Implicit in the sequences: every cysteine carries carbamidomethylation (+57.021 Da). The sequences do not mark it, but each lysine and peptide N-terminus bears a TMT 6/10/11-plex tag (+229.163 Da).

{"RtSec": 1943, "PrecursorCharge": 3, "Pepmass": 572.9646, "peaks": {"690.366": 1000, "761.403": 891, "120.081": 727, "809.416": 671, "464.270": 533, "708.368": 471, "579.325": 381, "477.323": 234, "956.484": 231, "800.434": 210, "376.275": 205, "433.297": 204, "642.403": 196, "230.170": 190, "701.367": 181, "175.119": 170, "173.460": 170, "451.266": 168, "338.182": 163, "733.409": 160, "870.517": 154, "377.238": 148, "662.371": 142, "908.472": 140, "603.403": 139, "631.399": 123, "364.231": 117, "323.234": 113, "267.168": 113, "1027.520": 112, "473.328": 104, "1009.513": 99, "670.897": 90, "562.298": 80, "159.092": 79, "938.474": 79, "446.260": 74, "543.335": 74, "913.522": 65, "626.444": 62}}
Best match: FSPEAFTEQLYR, probability 0.99
Matched intensity: 72% | Bond coverage: 10 of 11 | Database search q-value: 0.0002 | Taxon: Homo sapiens | Measured neutral mass: 1715.872 Da | Order not shown by the fragments: P3-E4
Labelled peaks: y1 +R (175.119), y2 +Y (338.182), y3 +L (451.266), y4 +Q (579.325), y5 +E (708.368), y6 +T (809.416), y7 +F (956.484), y8 +A (1027.520), b1 +F (377.238), b2 +S (464.270), b4 +PE (690.366), b5 +A (761.403), b6 +F (908.472), b7 +T (1009.513), y4-NH3 (562.298), y7-H2O (938.474), b2-H2O (446.260), a4 (662.371), a5 (733.409), imm F (120.081), intact tag (230.170)
Probably mixed in: NIEDVIAQGIGK [z=3] - y1 (376.275), y2 (433.297), y4 (603.403), b4 (701.367), b5 (800.434), b6 (913.522)

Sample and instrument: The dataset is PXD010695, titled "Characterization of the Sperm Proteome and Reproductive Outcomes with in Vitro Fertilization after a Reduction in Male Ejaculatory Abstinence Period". The biological source of the sample is Homo sapiens. Sample conditions: material: sperm from semen; clinical group: normal. Proteolysis: trypsin. Recorded with HCD fragmentation (instrument: Orbitrap Fusion).